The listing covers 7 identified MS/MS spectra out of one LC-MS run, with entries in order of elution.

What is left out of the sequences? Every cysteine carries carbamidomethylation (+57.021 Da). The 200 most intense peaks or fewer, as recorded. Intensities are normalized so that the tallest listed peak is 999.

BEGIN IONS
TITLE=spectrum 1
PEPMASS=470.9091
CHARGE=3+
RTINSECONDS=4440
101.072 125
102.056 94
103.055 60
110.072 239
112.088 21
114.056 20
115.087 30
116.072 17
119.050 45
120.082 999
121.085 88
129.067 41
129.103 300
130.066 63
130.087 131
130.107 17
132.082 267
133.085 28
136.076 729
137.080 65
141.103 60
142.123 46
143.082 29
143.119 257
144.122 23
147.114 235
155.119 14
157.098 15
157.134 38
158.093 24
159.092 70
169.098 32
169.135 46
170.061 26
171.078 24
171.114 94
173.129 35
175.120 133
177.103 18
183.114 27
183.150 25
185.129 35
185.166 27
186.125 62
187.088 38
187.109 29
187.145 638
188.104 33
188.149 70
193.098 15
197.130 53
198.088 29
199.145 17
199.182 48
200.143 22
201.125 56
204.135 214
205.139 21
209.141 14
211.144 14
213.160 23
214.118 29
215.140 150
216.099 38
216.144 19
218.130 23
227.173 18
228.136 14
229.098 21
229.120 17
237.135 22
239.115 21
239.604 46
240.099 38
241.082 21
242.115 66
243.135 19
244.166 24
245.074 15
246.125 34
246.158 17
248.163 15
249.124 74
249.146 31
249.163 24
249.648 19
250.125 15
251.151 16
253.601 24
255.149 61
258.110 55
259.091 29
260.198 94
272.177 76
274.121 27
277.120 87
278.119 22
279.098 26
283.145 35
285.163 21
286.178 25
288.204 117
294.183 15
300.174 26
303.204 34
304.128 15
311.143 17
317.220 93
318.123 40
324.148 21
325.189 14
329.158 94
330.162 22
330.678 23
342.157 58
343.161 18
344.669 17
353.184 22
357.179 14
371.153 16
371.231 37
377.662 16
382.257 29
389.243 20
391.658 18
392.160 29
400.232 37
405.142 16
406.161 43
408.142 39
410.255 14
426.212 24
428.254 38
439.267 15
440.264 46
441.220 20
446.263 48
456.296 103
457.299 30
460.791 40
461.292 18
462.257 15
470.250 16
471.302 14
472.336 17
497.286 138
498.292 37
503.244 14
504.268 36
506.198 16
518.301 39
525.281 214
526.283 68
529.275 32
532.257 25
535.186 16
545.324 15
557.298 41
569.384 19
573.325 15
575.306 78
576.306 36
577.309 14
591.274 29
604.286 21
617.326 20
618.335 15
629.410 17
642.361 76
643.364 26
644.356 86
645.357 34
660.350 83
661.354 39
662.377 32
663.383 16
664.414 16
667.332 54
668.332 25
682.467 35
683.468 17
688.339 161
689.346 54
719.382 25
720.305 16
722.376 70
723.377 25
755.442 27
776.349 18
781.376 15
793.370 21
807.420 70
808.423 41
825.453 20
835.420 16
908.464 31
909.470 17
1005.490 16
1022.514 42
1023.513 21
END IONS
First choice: DGRPVYFEELGK isolated at M+1
How sure: firm
Close rivals: none
Identified fragments: 120.082 -> imm F, 136.076 -> imm Y, 129.103 -> y1-H2O, 147.114 -> y1, 525.281 -> b5, 204.135 -> y2, 688.339 -> b6, 497.286 -> a5, 130.087 -> y1-NH3, 102.056 -> imm E, 329.158 -> b3, 317.220 -> y3, 121.085 -> imm F M+1, 660.350 -> a6, 575.306 -> y5, 807.420 -> a7, 722.376 -> y6, 526.283 -> b5 M+1, 137.080 -> imm Y M+1, 186.125 -> y2-H2O, 689.346 -> b6 M+1, 446.263 -> y4, 406.161 -> internal FEE, 557.298 -> y5-H2O, 808.423 -> a7 M+1, 661.354 -> a6 M+1, 428.254 -> y4-H2O, 498.292 -> a5 M+1, 576.306 -> y5 M+1, 187.109 -> y2-NH3, 723.377 -> y6 M+1, 426.212 -> b4, 330.162 -> b3 M+1, 205.139 -> y2 M+1, 112.088 -> imm R-NH3, 130.107 -> y1-H2O M+1, 835.420 -> b7, 410.255 -> internal GRPV, 577.309 -> y5 M+2

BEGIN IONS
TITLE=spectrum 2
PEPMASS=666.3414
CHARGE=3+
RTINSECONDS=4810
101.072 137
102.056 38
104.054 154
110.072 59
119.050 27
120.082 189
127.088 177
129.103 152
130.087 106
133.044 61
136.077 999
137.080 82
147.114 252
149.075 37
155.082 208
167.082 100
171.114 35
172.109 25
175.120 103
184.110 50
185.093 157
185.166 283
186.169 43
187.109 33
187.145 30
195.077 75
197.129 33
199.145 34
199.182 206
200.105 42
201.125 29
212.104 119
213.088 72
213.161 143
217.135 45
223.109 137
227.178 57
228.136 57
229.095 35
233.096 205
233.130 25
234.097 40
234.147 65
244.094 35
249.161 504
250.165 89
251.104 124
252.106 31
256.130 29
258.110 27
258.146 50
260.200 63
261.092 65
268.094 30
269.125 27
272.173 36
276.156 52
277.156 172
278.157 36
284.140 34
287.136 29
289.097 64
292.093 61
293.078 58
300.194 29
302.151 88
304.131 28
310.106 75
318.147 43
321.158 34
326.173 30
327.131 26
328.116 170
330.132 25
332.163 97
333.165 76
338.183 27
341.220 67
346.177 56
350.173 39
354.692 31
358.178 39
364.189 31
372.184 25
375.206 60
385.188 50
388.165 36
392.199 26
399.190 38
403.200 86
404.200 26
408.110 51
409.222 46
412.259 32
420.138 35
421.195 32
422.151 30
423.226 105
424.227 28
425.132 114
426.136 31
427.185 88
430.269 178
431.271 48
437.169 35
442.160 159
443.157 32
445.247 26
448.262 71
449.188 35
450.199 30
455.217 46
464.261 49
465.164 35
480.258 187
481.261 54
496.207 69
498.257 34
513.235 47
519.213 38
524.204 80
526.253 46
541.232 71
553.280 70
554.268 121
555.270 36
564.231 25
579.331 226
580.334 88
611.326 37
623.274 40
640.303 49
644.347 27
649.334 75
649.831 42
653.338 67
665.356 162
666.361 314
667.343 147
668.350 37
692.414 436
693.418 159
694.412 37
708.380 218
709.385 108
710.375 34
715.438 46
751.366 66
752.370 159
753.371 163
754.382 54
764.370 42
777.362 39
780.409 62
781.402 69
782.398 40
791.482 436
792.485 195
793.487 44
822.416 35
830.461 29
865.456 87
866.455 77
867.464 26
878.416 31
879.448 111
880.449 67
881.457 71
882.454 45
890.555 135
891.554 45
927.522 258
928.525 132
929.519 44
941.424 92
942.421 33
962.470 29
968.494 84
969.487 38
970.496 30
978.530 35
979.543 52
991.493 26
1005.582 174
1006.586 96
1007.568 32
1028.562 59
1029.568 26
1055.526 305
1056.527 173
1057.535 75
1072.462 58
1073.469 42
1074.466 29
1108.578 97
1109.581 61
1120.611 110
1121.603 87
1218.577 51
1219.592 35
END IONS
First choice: LVQASYVNNQGNPYGMIK isolated at M+1
How sure: good
Close rivals: none
Identified fragments: 136.077 -> imm Y, 185.166 -> a2, 147.114 -> y1, 708.380 -> y6, 104.054 -> imm M, 129.103 -> y1-H2O, 213.161 -> b2, 101.072 -> imm Q, 879.448 -> y8, 709.385 -> y6 M+1, 130.087 -> y1-NH3, 332.163 -> internal SYV-H2O, 403.200 -> y7-NH3^2, 137.080 -> imm Y M+1, 881.457 -> y8 M+2, 448.262 -> y4, 880.449 -> y8 M+1, 341.220 -> b3, 260.200 -> y2, 346.177 -> y6-NH3^2, 1218.577 -> y11-NH3, 882.454 -> y8 M+3, 186.169 -> a2 M+1, 318.147 -> internal PYG, 350.173 -> internal SYV, 611.326 -> y5, 449.188 -> internal PYGM, 822.416 -> y7, 412.259 -> b4, 354.692 -> y6^2, 450.199 -> internal QASY, 287.136 -> internal QAS, 269.125 -> internal GNP, 644.347 -> b6-H2O

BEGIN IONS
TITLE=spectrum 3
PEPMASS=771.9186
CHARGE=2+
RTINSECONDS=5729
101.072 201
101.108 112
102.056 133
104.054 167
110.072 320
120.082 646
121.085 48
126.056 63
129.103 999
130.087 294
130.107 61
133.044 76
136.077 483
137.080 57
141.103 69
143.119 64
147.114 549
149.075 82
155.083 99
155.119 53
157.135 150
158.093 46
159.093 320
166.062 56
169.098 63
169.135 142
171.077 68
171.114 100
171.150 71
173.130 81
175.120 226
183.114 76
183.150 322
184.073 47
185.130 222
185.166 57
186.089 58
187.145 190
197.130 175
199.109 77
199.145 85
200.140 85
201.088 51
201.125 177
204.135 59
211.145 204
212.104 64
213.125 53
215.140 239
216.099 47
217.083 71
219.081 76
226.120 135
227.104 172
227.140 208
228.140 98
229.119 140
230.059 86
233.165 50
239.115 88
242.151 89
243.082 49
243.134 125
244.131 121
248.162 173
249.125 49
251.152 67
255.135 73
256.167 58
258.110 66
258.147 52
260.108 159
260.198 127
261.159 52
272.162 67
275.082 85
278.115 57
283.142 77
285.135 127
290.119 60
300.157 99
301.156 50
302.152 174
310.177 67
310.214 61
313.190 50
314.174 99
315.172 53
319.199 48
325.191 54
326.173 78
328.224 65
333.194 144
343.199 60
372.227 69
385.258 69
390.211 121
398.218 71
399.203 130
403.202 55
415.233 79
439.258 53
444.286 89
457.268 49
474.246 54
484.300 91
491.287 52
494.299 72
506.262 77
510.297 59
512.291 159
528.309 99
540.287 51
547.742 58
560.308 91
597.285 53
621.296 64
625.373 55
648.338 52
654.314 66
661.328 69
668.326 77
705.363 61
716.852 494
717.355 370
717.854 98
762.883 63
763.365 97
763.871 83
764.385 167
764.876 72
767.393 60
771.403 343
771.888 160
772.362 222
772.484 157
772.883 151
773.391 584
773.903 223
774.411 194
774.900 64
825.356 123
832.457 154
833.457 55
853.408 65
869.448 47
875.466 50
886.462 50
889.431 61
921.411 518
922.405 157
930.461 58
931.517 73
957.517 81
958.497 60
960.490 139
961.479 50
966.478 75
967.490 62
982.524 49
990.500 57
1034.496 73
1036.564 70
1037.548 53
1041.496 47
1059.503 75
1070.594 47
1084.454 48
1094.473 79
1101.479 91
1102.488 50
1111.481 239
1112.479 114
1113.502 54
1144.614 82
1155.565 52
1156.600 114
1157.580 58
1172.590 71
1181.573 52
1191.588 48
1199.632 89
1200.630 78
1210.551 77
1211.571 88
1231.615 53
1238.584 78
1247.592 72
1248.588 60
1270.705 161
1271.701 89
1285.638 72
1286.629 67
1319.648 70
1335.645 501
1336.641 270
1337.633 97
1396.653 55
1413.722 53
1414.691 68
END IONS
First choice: KDVYDVNTLSFIK isolated at M+1
How sure: good
Close rivals: none
Identified fragments: 129.103 -> y1-H2O, 120.082 -> imm F, 147.114 -> y1, 136.077 -> imm Y, 130.087 -> y1-NH3, 227.104 -> b2-NH3, 226.120 -> b2-H2O, 260.198 -> y2, 244.131 -> b2, 101.108 -> a1, 1199.632 -> y10, 1200.630 -> y10 M+1, 326.173 -> b3-NH3, 506.262 -> b4, 494.299 -> y4, 1036.564 -> y9, 621.296 -> b5, 130.107 -> y1-H2O M+1, 343.199 -> b3, 137.080 -> imm Y M+1, 325.191 -> b3-H2O, 1413.722 -> y12, 121.085 -> imm F M+1

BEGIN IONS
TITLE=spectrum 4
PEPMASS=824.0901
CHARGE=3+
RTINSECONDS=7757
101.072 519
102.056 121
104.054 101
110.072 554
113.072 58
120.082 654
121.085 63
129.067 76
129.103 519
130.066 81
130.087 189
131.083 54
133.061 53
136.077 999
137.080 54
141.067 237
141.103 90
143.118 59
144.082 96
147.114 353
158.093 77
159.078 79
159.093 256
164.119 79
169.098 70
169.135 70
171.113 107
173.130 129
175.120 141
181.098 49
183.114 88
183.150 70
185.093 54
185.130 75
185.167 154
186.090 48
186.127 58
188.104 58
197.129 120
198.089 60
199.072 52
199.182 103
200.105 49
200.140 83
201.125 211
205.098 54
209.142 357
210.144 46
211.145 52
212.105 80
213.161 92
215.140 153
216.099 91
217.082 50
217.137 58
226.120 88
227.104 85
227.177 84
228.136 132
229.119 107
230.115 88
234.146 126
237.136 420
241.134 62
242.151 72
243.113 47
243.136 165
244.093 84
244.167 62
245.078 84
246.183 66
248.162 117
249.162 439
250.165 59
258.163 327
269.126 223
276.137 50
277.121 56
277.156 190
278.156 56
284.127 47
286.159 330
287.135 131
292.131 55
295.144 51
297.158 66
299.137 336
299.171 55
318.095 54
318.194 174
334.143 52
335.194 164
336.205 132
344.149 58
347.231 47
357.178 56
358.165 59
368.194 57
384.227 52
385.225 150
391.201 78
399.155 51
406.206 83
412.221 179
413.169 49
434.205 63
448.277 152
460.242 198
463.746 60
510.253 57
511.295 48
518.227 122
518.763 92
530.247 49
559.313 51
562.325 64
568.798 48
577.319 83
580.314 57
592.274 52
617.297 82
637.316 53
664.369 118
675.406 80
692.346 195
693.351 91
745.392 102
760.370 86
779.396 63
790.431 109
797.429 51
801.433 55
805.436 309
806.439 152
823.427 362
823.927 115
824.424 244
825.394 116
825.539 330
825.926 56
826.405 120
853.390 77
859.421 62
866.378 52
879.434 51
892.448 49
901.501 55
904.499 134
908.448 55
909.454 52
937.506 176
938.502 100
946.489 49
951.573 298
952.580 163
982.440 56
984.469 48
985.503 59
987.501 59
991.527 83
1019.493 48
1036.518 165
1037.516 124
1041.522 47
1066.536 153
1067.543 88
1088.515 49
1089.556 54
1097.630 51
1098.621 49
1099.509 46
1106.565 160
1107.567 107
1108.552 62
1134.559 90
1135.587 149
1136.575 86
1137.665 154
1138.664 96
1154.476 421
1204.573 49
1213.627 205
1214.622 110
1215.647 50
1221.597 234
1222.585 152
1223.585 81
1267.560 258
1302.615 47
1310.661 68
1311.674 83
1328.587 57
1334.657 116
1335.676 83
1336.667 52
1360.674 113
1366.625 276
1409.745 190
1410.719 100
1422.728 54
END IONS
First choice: YLNKPEYQVLDDSVLDELTSK isolated at M+1
How sure: firm
Close rivals: none
Identified fragments: 136.077 -> imm Y, 101.072 -> imm Q, 129.103 -> y1-H2O, 249.162 -> a2, 147.114 -> y1, 805.436 -> y7, 159.093 -> y3-H2O^2, 1221.597 -> y11, 692.346 -> y6, 277.156 -> b2, 130.087 -> y1-NH3, 1036.518 -> b8, 335.194 -> y3, 1106.565 -> y10, 448.277 -> y4, 806.439 -> y7 M+1, 1135.587 -> b9, 904.499 -> y8, 234.146 -> y2, 1037.516 -> b8 M+1, 518.227 -> internal PEYQ, 102.056 -> imm E, 1334.657 -> y12, 1107.567 -> y10 M+1, 745.392 -> b6, 518.763 -> b8^2, 693.351 -> y6 M+1, 991.527 -> y9, 577.319 -> y5, 617.297 -> internal PEYQV, 391.201 -> b3, 358.165 -> internal LDE, 250.165 -> a2 M+1, 344.149 -> internal LDD, 510.253 -> b8-NH3^2, 908.448 -> b7, 137.080 -> imm Y M+1, 318.095 -> internal DDS, 909.454 -> b7 M+1, 559.313 -> y5-H2O, 1204.573 -> y11-NH3, 1019.493 -> b8-NH3

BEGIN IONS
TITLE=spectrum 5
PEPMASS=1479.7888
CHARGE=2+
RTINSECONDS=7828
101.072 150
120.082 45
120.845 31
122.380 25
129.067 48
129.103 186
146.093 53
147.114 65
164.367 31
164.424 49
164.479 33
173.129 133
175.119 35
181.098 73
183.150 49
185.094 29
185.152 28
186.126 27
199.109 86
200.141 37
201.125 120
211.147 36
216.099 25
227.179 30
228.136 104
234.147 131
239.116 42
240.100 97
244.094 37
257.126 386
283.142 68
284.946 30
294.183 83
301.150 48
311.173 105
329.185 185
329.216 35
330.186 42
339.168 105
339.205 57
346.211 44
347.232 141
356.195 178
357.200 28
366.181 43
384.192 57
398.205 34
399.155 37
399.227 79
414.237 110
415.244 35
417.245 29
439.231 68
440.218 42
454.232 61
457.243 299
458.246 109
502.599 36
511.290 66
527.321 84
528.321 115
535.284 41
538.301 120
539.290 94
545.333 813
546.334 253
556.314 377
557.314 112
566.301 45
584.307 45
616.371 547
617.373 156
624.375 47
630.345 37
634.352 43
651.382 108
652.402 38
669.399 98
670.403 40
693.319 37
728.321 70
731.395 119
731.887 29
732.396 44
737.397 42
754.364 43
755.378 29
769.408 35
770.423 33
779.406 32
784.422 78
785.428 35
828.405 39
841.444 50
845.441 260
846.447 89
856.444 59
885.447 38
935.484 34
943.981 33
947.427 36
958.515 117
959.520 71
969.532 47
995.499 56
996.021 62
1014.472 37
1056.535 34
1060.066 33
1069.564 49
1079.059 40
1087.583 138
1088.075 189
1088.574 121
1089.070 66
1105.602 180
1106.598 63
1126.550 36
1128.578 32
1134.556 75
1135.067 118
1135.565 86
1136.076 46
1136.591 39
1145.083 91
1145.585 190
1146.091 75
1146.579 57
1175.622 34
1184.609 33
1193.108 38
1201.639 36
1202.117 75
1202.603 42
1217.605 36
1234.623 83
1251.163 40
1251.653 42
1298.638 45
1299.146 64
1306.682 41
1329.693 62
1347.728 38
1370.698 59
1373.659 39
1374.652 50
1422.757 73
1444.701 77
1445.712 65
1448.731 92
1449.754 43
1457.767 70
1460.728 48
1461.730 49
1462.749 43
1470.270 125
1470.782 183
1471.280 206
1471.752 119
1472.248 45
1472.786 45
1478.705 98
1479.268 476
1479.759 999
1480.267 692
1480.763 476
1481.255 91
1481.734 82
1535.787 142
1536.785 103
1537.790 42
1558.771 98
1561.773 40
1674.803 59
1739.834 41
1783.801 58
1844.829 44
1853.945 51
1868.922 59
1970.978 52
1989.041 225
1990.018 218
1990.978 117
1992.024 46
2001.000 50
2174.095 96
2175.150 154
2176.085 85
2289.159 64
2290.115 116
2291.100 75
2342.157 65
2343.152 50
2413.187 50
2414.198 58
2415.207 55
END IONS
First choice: TVQQVLN[+0.9840]GKPLQDSTLEFLNDAPTLSK isolated at M+1
How sure: good
Close rivals: none
Identified fragments: 545.333 -> y5, 616.371 -> y6, 257.126 -> internal QQ, 556.314 -> b5, 457.243 -> b4, 845.441 -> y8, 546.334 -> y5 M+1, 1989.041 -> y18, 1471.280 -> parent-H2O^2 M+2, 1145.585 -> y21^2 M+1, 1088.075 -> y20^2 M+1, 129.103 -> y1-H2O, 329.185 -> b3, 1470.782 -> parent-H2O^2 M+1, 1105.602 -> y10, 356.195 -> internal VQQ, 617.373 -> y6 M+1, 101.072 -> imm Q, 1535.787 -> y14, 347.232 -> y3, 1087.583 -> y20^2, 173.129 -> a2, 234.147 -> y2, 1470.270 -> parent-H2O^2, 1088.574 -> y20^2 M+2, 201.125 -> b2, 538.301 -> b5-H2O, 731.395 -> y7, 958.515 -> y9, 528.321 -> a5, 557.314 -> b5 M+1, 414.237 -> internal LN[+0.9840]GK, 458.246 -> b4 M+1, 651.382 -> b6-H2O, 311.173 -> b3-H2O, 228.136 -> internal VQ, 1536.785 -> y14 M+1, 669.399 -> b6, 539.290 -> b5-NH3, 1145.083 -> y21^2, 846.447 -> y8 M+1, 199.109 -> internal PT, 527.321 -> y5-H2O, 1234.623 -> y11, 399.227 -> internal PTLS, 784.422 -> b7, 1146.091 -> y21^2 M+2, 1422.757 -> b13, 181.098 -> internal PT-H2O, 959.520 -> y9 M+1, 439.231 -> b4-H2O, 1089.070 -> y20^2 M+3, 2342.157 -> b21, 147.114 -> y1, 2289.159 -> y21, 1106.598 -> y10 M+1, 1329.693 -> y12-H2O, 454.232 -> internal PLQD, 1370.698 -> y25-NH3^2, 2414.198 -> b22 M+1, 339.205 -> internal PLQ, 2415.207 -> b22 M+2, 1970.978 -> y18-H2O, 841.444 -> b8, 2413.187 -> b22, 2343.152 -> b21 M+1, 183.150 -> internal PL-CO, 301.150 -> internal N[+0.9840]GK, 969.532 -> b9, 120.082 -> imm F, 732.396 -> y7 M+1, 330.186 -> b3 M+1, 440.218 -> b4-NH3, 1537.790 -> y14 M+2, 1306.682 -> y24-NH3^2, 1251.163 -> y23^2, 1079.059 -> y20-NH3^2, 670.403 -> b6 M+1, 828.405 -> y8-NH3, 1193.108 -> y22-NH3^2, 1347.728 -> y12, 244.094 -> internal QD, 200.141 -> internal VQ-CO, 1201.639 -> y22^2, 1217.605 -> y11-NH3, 211.147 -> internal PL, 415.244 -> internal LN[+0.9840]GK M+1, 329.216 -> y3-H2O, 785.428 -> b7 M+1, 398.205 -> internal N[+0.9840]GKP, 357.200 -> internal VQQ M+1, 186.126 -> internal GK, 216.099 -> internal QD-CO

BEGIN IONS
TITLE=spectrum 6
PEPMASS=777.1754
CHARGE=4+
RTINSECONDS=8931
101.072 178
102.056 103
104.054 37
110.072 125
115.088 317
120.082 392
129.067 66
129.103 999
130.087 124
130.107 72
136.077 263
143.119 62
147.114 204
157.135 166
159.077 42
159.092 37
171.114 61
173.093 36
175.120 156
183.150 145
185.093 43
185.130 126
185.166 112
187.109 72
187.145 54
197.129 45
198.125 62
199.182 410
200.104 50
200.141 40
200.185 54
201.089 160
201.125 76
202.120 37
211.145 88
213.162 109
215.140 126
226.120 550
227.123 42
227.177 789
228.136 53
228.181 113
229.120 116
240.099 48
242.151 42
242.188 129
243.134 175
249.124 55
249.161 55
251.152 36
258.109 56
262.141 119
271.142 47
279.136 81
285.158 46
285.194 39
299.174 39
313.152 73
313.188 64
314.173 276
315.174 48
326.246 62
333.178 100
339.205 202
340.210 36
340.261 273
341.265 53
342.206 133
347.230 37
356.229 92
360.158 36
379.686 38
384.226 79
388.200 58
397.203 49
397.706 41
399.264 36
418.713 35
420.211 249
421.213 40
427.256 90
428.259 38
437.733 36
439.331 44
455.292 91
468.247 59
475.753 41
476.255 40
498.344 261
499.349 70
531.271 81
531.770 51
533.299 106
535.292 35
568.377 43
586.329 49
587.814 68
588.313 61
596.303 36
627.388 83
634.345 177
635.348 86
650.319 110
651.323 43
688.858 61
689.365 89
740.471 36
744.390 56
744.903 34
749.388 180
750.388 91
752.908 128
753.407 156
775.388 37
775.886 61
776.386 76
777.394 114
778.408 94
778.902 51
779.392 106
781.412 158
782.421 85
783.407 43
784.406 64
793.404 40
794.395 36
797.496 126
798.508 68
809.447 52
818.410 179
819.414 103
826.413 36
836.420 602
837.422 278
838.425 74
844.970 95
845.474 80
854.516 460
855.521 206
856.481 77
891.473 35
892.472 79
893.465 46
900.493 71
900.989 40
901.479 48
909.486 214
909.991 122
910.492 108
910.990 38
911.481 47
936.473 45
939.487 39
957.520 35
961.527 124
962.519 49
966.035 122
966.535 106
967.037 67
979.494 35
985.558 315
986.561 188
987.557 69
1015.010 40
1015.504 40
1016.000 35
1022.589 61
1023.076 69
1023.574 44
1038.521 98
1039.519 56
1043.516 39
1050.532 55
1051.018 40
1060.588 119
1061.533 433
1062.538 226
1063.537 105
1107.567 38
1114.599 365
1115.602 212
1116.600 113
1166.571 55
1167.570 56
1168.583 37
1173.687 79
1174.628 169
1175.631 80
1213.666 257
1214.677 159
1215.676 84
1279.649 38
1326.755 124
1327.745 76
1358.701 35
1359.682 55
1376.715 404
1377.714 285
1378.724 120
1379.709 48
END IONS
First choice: KGTFTDVSPQLLEALKPIQEQFTISADK isolated at M+1
How sure: firm
Close rivals: none
Identified fragments: 129.103 -> y1-H2O, 836.420 -> b8, 1061.533 -> b10, 1376.715 -> y12, 120.082 -> imm F, 1377.714 -> y12 M+1, 837.422 -> b8 M+1, 314.173 -> internal LEA, 420.211 -> y4, 1062.538 -> b10 M+1, 909.486 -> y16^2, 147.114 -> y1, 339.205 -> internal PQL, 749.388 -> b7, 818.410 -> b8-H2O, 101.072 -> imm Q, 634.345 -> y6, 1174.628 -> b11, 781.412 -> y7, 753.407 -> y13^2 M+1, 752.908 -> y13^2, 130.087 -> y1-NH3, 909.991 -> y16^2 M+1, 966.035 -> y17^2, 1378.724 -> y12 M+2, 262.141 -> y2, 650.319 -> b6, 910.492 -> y16^2 M+2, 533.299 -> y5, 966.535 -> y17^2 M+1, 1063.537 -> b10 M+2, 102.056 -> imm E, 819.414 -> b8-H2O M+1, 333.178 -> y3, 1038.521 -> y9, 844.970 -> y15^2, 750.388 -> b7 M+1, 427.256 -> internal LLEA, 689.365 -> y12^2 M+1, 635.348 -> y6 M+1, 782.421 -> y7 M+1, 531.271 -> b10^2, 845.474 -> y15^2 M+1, 1175.631 -> b11 M+1, 892.472 -> y8-H2O M+1, 856.481 -> b16-NH3^2, 838.425 -> b8 M+2, 313.152 -> internal SPQ, 130.107 -> y1-H2O M+1, 900.493 -> y16-H2O^2, 587.814 -> b11^2, 967.037 -> y17^2 M+2, 588.313 -> b11^2 M+1, 688.858 -> y12^2, 1022.589 -> y18^2, 468.247 -> internal PIQE, 1167.570 -> y10 M+1, 1039.519 -> y9 M+1, 744.390 -> b14^2, 1166.571 -> y10, 1359.682 -> y12-NH3, 809.447 -> y14^2, 531.770 -> b10^2 M+1, 315.174 -> internal LEA M+1, 651.323 -> b6 M+1, 421.213 -> y4 M+1, 900.989 -> y16-H2O^2 M+1, 1043.516 -> b10-H2O, 910.990 -> y16^2 M+3, 1279.649 -> y11, 428.259 -> internal LLEA M+1, 1168.583 -> y10 M+2, 340.210 -> internal PQL M+1, 957.520 -> y17-NH3^2, 1358.701 -> y12-H2O, 418.713 -> b8^2, 535.292 -> b5, 891.473 -> y8-H2O, 744.903 -> y27^4

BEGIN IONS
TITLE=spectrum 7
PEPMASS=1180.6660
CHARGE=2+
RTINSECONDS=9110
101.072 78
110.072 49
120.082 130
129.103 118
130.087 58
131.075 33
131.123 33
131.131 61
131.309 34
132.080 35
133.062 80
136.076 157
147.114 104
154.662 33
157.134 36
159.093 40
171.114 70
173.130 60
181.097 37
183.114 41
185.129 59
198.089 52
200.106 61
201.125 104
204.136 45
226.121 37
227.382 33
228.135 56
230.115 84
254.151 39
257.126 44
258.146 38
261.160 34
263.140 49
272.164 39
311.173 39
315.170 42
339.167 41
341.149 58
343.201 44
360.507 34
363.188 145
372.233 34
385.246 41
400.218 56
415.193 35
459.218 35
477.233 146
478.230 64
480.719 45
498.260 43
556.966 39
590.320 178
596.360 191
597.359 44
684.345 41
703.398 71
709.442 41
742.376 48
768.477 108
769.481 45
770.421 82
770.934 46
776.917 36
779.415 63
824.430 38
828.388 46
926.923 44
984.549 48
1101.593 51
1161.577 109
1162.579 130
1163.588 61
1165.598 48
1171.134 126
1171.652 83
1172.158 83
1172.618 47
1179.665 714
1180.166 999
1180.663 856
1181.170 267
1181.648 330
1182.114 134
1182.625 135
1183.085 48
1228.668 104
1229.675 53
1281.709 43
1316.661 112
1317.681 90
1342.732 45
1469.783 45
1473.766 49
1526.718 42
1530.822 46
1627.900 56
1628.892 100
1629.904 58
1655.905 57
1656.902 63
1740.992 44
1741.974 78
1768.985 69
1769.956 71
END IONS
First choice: SLAQVLRPYAEIQSVILNSEK isolated at M+2
How sure: firm
Close rivals: none
Identified fragments: 1180.166 -> parent^2 M+1, 1180.663 -> parent^2 M+2, 1179.665 -> parent^2, 1181.170 -> parent^2 M+3, 590.320 -> y5, 136.076 -> imm Y, 477.233 -> y4, 363.188 -> y3, 1171.134 -> parent-NH3^2, 129.103 -> y1-H2O, 768.477 -> b7, 201.125 -> b2, 1228.668 -> b11, 147.114 -> y1, 770.421 -> b14-NH3^2, 101.072 -> imm Q, 703.398 -> y6, 1768.985 -> b16, 1656.902 -> b15 M+1, 173.130 -> a2, 130.087 -> y1-NH3, 1655.905 -> b15, 400.218 -> b4, 1229.675 -> b11 M+1, 769.481 -> b7 M+1, 1469.783 -> b13, 315.170 -> internal QSV, 183.114 -> b2-H2O, 254.151 -> b3-H2O, 272.164 -> b3, 258.146 -> y2-H2O, 459.218 -> y4-H2O

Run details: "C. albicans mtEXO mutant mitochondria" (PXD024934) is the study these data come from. The sample was taken from Candida albicans. Experimental condition: material: isolated mitochondria; extract: FASP trypsin digest. Enzymatic digestion was performed using trypsin. The instrument in this experiment was LTQ Orbitrap Elite; ions were fragmented by HCD.